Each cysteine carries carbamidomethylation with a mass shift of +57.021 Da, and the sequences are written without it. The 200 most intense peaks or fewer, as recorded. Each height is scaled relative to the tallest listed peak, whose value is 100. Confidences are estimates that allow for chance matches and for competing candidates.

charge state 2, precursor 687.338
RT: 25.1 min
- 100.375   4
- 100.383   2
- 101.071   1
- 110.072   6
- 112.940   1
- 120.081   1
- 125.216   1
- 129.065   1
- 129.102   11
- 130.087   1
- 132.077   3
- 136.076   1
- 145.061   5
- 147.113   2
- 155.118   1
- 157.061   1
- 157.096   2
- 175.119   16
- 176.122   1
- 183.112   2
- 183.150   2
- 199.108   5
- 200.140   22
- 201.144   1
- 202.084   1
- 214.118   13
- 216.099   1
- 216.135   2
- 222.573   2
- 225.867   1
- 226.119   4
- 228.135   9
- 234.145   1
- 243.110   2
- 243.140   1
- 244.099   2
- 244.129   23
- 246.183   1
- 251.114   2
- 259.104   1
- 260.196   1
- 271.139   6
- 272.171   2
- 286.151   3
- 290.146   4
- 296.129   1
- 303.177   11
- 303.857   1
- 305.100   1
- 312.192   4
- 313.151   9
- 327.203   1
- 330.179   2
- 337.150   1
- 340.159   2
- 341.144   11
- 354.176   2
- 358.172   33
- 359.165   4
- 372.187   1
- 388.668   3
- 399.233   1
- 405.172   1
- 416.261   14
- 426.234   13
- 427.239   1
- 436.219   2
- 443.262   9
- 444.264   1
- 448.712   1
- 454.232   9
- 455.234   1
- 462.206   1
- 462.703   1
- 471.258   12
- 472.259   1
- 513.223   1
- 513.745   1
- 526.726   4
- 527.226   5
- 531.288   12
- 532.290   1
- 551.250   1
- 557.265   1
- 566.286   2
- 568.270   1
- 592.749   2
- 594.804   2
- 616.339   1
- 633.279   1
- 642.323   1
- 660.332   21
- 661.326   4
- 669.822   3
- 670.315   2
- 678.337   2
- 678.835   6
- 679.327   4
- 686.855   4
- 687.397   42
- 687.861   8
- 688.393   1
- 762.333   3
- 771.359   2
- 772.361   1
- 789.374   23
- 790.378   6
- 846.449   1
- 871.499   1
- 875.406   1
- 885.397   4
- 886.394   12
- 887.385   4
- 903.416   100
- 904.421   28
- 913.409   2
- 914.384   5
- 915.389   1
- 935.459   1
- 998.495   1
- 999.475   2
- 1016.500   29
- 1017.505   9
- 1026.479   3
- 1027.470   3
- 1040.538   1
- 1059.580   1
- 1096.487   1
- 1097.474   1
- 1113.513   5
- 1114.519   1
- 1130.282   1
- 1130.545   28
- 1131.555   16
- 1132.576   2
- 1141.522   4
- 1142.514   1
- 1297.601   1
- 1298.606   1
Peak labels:
* 175.119 = y1
* 303.177 = y2
* 416.261 = y3
* 531.288 = y4
* 660.332 = y5
* 789.374 = y6
* 903.416 = y7
* 1016.500 = y8
* 1130.545 = y9
* 145.061 = b2
* 244.129 = b3
* 358.172 = b4
* 471.258 = b5
* 286.151 = y2-NH3
* 399.233 = y3-NH3
* 642.323 = y5-H2O
* 771.359 = y6-H2O
* 886.394 = y7-NH3
* 998.495 = y8-H2O
* 999.475 = y8-NH3
* 1113.513 = y9-NH3
* 557.265 = y9-NH3++
* 226.119 = b3-H2O
* 340.159 = b4-H2O
* 341.144 = b4-NH3
* 454.232 = b5-NH3
* 568.270 = b6-NH3
* 216.135 = a3
* 330.179 = a4
* 443.262 = a5
* 678.337 = p-H2O++
* 129.102 = int(GV-CO)
* 157.096 = int(GV)
* 200.140 = int(NI-CO)
* 214.118 = int(VN)
* 228.135 = int(NI)
* 271.139 = int(GVN)
* 327.203 = int(VNI)
* 101.071 = imm Q
* 176.122 = y1 iso1
* 201.144 = int(NI-CO) iso1
* 444.264 = a5 iso1
* 455.234 = b5-NH3 iso1
* 472.259 = b5 iso1
* 532.290 = y4 iso1
* 772.361 = y6-H2O iso1
* 790.378 = y6 iso1
* 904.421 = y7 iso1
* 1017.505 = y8 iso1
* 1114.519 = y9-NH3 iso1
* 1131.555 = y9 iso1
Match: SGVNINEEDIQR 0.99
Mods: none
Formula: C55H92N18O23
Calculated monoisotopic mass: 1372.6583 Da
Cleavages seen: 10 of 11
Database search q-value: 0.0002
Source protein: Luciferin 4-monooxygenase (PSYICH_LOCUS7509, A0A9P0CUF8)
Position in protein: 547-558
Taxon: Psylliodes chrysocephalus
Observed mass: 1372.661 Da

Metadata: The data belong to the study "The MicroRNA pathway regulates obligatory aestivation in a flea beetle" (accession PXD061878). Taxonomy: Psylliodes chrysocephalus. Recorded for this sample: material: whole body, adult females (pool of 4). The proteins had been digested by trypsin. Mass spectrometer: Q Exactive. Fragmentation method: HCD.